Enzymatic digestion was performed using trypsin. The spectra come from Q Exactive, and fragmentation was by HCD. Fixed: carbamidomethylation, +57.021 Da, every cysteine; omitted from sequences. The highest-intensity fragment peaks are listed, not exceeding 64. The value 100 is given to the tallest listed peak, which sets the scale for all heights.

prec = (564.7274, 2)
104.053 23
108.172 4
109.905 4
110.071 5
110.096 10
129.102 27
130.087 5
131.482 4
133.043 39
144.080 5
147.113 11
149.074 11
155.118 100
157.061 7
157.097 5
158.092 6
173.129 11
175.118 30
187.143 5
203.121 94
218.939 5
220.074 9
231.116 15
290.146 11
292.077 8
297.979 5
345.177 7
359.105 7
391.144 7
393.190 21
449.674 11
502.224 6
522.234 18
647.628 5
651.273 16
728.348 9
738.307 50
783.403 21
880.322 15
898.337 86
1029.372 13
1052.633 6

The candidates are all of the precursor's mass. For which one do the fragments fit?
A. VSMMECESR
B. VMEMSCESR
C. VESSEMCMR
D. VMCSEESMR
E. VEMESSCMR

D, which is VMCSEESMR.

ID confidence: confident
Assigned peaks: imm. M 104.053; imm. C(cam) 133.043; y(1)-NH3 158.092; y(1) 175.118; a(2) 203.121; b(2) 231.116; internal-MC 292.077; b(3) 391.144; y(3) 393.190; y(7)++ 449.674; y(4) 522.234; y(5) 651.273; y(6) 738.307; y(7)-H2O 880.322; y(7) 898.337; y(8) 1029.372